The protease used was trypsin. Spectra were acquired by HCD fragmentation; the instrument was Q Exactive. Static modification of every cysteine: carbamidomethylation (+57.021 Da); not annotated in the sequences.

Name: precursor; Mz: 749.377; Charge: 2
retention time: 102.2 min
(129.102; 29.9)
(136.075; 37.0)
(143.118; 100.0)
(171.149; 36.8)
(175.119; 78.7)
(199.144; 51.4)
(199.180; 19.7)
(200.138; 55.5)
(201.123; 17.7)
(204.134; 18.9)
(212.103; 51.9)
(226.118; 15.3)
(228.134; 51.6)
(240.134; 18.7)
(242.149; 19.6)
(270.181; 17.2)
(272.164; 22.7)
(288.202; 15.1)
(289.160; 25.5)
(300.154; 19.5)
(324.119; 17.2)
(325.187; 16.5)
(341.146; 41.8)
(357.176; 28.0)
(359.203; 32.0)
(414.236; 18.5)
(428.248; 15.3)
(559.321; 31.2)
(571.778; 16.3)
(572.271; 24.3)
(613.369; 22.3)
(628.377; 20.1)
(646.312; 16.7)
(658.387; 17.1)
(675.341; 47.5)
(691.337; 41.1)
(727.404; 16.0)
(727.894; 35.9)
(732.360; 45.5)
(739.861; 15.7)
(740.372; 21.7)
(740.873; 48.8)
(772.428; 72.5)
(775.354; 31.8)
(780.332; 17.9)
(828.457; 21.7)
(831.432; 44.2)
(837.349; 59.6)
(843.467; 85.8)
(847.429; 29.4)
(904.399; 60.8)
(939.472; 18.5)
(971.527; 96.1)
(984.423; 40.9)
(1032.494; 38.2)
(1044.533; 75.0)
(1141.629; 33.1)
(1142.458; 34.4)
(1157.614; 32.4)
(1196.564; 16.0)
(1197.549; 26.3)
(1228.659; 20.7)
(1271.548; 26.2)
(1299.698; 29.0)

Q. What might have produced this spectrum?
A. [-17.0265]-QLIQKEEEVENR
Certainty: very likely

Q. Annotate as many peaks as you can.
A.
| m/z | ion |
|---|---|
| 175.12 | y(1) |
| 289.16 | y(2) |
| 646.31 | y(5) |
| 775.35 | y(6) |
| 904.40 | y(7) |
| 1032.49 | y(8) |
| 571.78 | y(9)-H2O 2+ |
| 572.27 | y(9)-NH3 2+ |
| 740.37 | prec-H2O 2+ |
| 740.87 | prec-NH3 2+ |

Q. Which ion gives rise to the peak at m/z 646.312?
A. Identity of m/z 646.312: y(5) - the last 5 residues (EVENR), charge 1+.

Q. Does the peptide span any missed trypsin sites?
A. Yes: after K5 (1 in all).

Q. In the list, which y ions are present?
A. y1, y2, y5, y6, y7 and y8.